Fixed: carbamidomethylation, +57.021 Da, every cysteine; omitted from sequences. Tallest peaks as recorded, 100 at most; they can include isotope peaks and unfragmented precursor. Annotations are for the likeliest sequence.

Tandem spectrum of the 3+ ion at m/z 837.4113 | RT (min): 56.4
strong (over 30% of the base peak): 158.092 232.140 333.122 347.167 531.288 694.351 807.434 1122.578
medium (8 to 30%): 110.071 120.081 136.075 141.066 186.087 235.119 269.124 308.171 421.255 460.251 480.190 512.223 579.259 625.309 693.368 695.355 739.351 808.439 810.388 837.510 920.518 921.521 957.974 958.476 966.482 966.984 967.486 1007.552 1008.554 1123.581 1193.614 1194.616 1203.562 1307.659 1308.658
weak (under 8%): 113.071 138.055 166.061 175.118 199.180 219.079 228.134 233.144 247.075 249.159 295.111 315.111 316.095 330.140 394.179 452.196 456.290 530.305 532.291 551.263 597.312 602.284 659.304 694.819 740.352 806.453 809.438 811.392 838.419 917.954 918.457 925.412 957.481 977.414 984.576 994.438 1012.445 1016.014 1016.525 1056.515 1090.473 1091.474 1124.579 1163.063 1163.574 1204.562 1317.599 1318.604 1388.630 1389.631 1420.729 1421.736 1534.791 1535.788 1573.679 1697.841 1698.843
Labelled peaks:
y1 +R: 175.118
y2 +G: 232.140
y3 +N[+0.9840]: 347.167
y4 +L: 460.251
y5 +A: 531.288
y6 +Y: 694.351
y7 +I: 807.434
y8 +I: 920.518
y9 +S: 1007.552
y10 +N[+0.9840]: 1122.578
y11 +A: 1193.614
y11²⁺: 597.312
y12 +N: 1307.659
y13 +L: 1420.729
y14 +N: 1534.791
y15 +Y: 1697.841
y16²⁺ +H: 917.954
y17²⁺ +P: 966.482
y18²⁺ +V: 1016.014
y20²⁺ +M[+15.9949]F: 1163.063
b2 +NA: 186.087
b3 +M[+15.9949]: 333.122
b4 +F: 480.190
b5 +V: 579.259
b9: 1090.473
b10 +L: 1203.562
b10²⁺: 602.284
b11 +N: 1317.599
b11²⁺: 659.304
b12 +A: 1388.630
b12²⁺: 694.819
y3-NH3: 330.140
y17-H2O²⁺: 957.481
y17-NH3²⁺: 957.974
b3-CH4SO: 269.124
b3-H2O: 315.111
b3-NH3: 316.095
b14-NH3: 1573.679
a2: 158.092
a4: 452.196
a5: 551.263
internal AM[+15.9949]: 219.079
internal NL: 228.134
internal PH: 235.119
internal M[+15.9949]F: 295.111
internal M[+15.9949]FV: 394.179
internal PHYN: 512.223
internal PHYNL: 625.309
internal PHYNLN: 739.351
immonium H: 110.071
immonium F: 120.081
immonium Y: 136.075
y2+i: 233.144
y5+i: 532.291
y6+i: 695.355
internal PHYNLN+i: 740.352
y7+i: 808.439
y7+2i: 809.438
y16²⁺+i: 918.457
y8+i: 921.521
y17-NH3²⁺+i: 958.476
y17²⁺+i: 966.984
y17²⁺+2i: 967.486
y9+i: 1008.554
y18²⁺+i: 1016.525
b9+i: 1091.474
y10+i: 1123.581
y10+2i: 1124.579
y20²⁺+i: 1163.574
y11+i: 1194.616
b10+i: 1204.562
y12+i: 1308.658
b11+i: 1318.604
b12+i: 1389.631
y13+i: 1421.736
y14+i: 1535.788
y15+i: 1698.843
Putative peptide: NAM[+15.9949]FVPHYNLNAN[+0.9840]SIIYALN[+0.9840]GR [secure]
Theoretical neutral mass: 2509.2060 Da | Mass error: +2.4 ppm | Bonds covered: 20 of 21 | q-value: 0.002 | Neutral mass: 2509.212 Da | Order not shown by the fragments: N1-A2

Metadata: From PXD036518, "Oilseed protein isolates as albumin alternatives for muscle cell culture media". Experimental condition: organism: Glycine max; material: soybean protein isolate; extract: alkaline extraction, acid precipitation, soluble at pH 7.2, ultrafiltration 3 kDa. The digesting enzyme was trypsin. Instrument: Orbitrap Exploris 480, HCD.